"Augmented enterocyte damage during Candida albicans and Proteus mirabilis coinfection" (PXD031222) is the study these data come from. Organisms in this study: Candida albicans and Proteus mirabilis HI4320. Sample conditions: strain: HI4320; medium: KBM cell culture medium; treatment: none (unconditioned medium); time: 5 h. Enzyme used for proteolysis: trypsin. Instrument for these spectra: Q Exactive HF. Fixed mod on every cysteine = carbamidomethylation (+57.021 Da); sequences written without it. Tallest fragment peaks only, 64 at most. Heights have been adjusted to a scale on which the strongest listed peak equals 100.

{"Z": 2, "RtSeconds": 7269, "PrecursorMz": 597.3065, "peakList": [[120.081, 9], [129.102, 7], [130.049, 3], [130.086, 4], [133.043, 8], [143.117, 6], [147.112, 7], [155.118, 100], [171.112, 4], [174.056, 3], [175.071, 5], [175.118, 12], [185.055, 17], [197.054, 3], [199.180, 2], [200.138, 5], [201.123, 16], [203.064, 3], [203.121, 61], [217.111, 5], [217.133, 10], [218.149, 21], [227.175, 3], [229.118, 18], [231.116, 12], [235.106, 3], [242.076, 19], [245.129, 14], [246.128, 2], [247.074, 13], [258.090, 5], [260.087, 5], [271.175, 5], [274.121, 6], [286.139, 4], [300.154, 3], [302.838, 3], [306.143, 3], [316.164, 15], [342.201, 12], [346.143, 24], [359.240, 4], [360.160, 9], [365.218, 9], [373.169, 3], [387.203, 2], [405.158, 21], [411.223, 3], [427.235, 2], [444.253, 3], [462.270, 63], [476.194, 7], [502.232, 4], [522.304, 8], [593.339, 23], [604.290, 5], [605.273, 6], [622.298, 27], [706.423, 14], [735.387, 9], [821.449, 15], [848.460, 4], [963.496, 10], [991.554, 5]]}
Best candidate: VMDLICPFAK
Match probability: 0.99
PTMs: only the fixed ones; Molecular formula: C54H88N12O14S2; Monoisotopic mass: 1192.5984 Da; Matched intensity: 51%; Bonds covered: 8 of 9; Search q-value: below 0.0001; Neutral mass: 1192.598 Da
Assignments: 462.270 -> y4, 203.121 -> a2, 622.298 -> y5, 346.143 -> b3, 405.158 -> internal CPF, 218.149 -> y2, 201.123 -> y2-17, 316.164 -> internal PFA, 231.116 -> b2, 342.201 -> internal DLI, 963.496 -> y8, 120.081 -> immonium F, 360.160 -> internal MDL, 735.387 -> y6, 365.218 -> y3, 133.043 -> immonium C(cam), 476.194 -> internal CPFA, 129.102 -> y1-18, 147.112 -> y1, 605.273 -> y5-17, 200.138 -> y2-18, 502.232 -> internal DLIC, 848.460 -> y7, 130.086 -> y1-17, 387.203 -> internal LIC
Apparently also in the isolation window: DSGLDIAYALR (2+, m/z 597.31): 175.118 -> y1, 203.064 -> b2, 260.087 -> b3, 359.240 -> y3, 373.169 -> b4, 522.304 -> y4, 593.339 -> y5, 706.423 -> y6, 821.449 -> y7, 991.554 -> y9